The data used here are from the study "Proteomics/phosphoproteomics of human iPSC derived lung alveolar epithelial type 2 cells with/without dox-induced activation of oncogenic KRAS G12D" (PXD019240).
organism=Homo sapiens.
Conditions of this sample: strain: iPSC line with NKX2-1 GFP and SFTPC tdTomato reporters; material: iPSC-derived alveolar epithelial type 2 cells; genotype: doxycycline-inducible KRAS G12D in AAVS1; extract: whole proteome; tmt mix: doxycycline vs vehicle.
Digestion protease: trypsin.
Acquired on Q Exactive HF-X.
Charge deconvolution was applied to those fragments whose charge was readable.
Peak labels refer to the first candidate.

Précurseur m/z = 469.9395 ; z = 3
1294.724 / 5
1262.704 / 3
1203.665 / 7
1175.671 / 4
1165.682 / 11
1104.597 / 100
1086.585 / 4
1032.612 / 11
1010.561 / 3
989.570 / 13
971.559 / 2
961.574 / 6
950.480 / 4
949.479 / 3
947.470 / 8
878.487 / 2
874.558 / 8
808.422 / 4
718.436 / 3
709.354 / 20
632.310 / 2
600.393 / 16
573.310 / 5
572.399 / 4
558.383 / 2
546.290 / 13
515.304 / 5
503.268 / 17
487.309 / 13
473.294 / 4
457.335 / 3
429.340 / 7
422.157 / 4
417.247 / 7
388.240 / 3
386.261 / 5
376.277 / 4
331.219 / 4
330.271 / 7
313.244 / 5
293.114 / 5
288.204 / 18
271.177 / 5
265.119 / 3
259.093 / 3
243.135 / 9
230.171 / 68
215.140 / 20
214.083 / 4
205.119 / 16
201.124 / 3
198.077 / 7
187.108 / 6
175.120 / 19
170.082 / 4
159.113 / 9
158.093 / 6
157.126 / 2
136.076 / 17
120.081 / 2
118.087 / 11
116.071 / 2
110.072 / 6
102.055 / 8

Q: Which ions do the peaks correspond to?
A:
175.120 → y1 +R
288.204 → y2 +L
417.247 → y3 +E
546.290 → y4 +E
709.354 → y5 +Y
808.422 → y6 +V
1165.682 → y7 +K[+229.1629]
1294.724 → y8 +E
243.135 → b2 +LE
600.393 → b3 +K[+229.1629]
158.093 → y1-NH3
271.177 → y2-NH3
215.140 → a2
572.399 → a3
422.157 → internal YEE
102.055 → immonium E
136.076 → immonium Y
230.171 → tag ion

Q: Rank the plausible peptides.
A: LEK[+229.1629]VYEELR
ID confidence: very strong, 99%